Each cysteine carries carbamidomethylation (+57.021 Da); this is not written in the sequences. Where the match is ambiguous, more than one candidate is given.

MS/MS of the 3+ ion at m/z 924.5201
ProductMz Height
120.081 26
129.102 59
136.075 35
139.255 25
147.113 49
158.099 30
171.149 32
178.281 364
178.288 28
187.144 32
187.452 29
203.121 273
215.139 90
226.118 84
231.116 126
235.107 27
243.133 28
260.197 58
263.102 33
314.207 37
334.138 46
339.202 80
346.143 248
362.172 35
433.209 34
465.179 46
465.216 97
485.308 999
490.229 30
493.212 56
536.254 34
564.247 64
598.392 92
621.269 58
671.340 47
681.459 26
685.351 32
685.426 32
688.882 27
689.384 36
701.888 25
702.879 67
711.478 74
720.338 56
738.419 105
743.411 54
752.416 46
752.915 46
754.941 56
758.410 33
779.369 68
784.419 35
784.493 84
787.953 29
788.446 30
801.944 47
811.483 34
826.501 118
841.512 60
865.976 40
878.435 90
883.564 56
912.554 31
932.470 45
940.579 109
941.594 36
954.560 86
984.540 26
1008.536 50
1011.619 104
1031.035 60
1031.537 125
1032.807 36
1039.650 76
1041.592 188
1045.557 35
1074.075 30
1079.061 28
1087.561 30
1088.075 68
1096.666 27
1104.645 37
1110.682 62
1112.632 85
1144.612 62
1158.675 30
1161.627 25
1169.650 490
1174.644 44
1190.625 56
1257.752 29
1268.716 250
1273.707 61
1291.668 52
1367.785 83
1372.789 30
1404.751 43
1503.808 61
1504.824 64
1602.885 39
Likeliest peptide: MVDFAGVKDKVTLVVGASQDIIPQLK - 99%
Mods: none
Theoretical neutral mass: 2770.5303 Da
Mass error: +3.0 ppm
Explained intensity: 66%
Bonds covered: 20 of 25
Protein match: Catechol O-methyltransferase (COMT, P21964)
Taxon: Homo sapiens
Peak annotations: 120.081 imm. F; 129.102 y1-18; 147.113 y1; 187.144 TL-28 internal; 203.121 a2; 215.139 TL internal; 226.118 PQ internal; 231.116 b2; 235.107 DF-28 internal; 260.197 y2; 263.102 DF internal; 314.207 VTL internal; 334.138 DFA internal; 339.202 IPQ internal; 346.143 b3; 362.172 VDF internal; 433.209 VDFA internal; 465.216 a4; 485.308 y4; 493.212 b4; 536.254 a5; 564.247 b5; 598.392 y5; 621.269 b6; 702.879 b13^2; 711.478 y6; 720.338 b7; 743.411 b14-18^2; 752.416 b14^2; 752.915 b14^2 isotope; 801.944 b15^2; 826.501 y7; 865.976 b17^2; 954.560 y8; 1031.035 b20^2; 1031.537 b20^2 isotope; 1041.592 y9; 1079.061 b21-17^2; 1104.645 y21^2; 1112.632 y10; 1169.650 y11; 1190.625 b11; 1268.716 y12; 1291.668 b12; 1367.785 y13; 1404.751 b13; 1503.808 b14; 1504.824 b14 isotope; 1602.885 b15

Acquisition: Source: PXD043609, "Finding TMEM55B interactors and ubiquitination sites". The material is from Homo sapiens. The sample: strain: U2OS; material: cells; genotype: overexpression of TMEM55B-GFP; extract: GFP immunoprecipitation, gel bands. Protein digestion was performed with trypsin. The mass spectrometer used was Orbitrap Fusion Lumos, with HCD as the fragmentation method.